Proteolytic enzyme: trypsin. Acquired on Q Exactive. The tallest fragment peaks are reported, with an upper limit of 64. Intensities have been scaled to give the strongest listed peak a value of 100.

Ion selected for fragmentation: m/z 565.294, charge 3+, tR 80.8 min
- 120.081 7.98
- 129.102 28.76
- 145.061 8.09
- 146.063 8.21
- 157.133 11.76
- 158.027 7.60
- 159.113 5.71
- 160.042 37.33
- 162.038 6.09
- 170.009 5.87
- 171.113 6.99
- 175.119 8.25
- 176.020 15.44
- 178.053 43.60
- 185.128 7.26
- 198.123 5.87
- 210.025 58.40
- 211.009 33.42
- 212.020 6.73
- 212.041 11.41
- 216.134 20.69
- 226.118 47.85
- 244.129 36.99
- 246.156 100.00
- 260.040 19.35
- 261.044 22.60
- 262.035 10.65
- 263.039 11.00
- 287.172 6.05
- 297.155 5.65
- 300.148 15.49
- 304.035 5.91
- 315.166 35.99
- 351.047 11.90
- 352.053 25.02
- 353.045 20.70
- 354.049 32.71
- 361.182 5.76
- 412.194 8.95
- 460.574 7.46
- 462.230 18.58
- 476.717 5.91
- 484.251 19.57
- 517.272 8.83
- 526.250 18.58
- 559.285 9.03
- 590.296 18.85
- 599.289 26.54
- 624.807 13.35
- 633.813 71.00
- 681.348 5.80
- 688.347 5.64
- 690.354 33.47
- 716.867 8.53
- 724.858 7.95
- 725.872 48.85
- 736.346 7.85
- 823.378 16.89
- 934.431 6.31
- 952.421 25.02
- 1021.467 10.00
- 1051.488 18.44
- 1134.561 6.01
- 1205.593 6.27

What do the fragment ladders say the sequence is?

Precursor neutral mass is 1692.860 Da (m/z 565.294, charge state 3+).

The y-ion series, read from the C-terminus, with a start of 19.018 (water plus a proton):
y1 175.119: +156.101 = R
y2 246.156: +71.037 = A
y3 361.182: +115.026 = D
y4 462.230: +101.048 = T
y5 599.289: +137.059 = H
y6 736.346: +137.057 = H
y7 823.378: +87.032 = S
y8 952.421: +129.043 = E
y9 1051.488: +99.067 = V
End of the y ladder to MH+: 642.38 = a stretch that the mass alone does not identify

The b series is read from the N-terminus and starts from a proton (1.007):
b2 145.061: +144.054 = a gap, perhaps G + S
b3 244.129: +99.068 = V
b4 315.166: +71.037 = A

b 315.166 plus y 1051.488 differs from the neutral mass plus two protons by 328.22 = a stretch that the mass alone does not identify

Reading, N- to C-terminus: [144.054 Da]VA[328.22 Da]VESHHTDAR (unresolved stretches are given as masses).

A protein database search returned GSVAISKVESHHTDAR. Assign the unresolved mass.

GS accounts for the 144.054 gap (calc. 144.053).
ISK accounts for the 328.22 gap (calc. 328.211).
Peptide mass: 1692.854 Da (calculated).

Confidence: secure
Assignments: b2 at 145.061, int(AI-CO) at 157.133, int(VA) at 171.113, y1 at 175.119, int(AI) at 185.128, a3 at 216.134, b3-H2O at 226.118, b3 at 244.129, y2 at 246.156, a4 at 287.172, b4-H2O at 297.155, y5^2 at 300.148, b4 at 315.166, y3 at 361.182, y7^2 at 412.194, y4 at 462.230, y8^2 at 476.717, y13^3 at 484.251, y14^3 at 517.272, y9^2 at 526.250, parent-H2O^3 at 559.285, y10^2 at 590.296, y5 at 599.289, y11-H2O^2 at 624.807, y11^2 at 633.813, y12-H2O^2 at 681.348, y12^2 at 690.354, y13-H2O^2 at 716.867, b14^2 at 724.858, y13^2 at 725.872, y6 at 736.346, y7 at 823.378, y8 at 952.421, y9 at 1051.488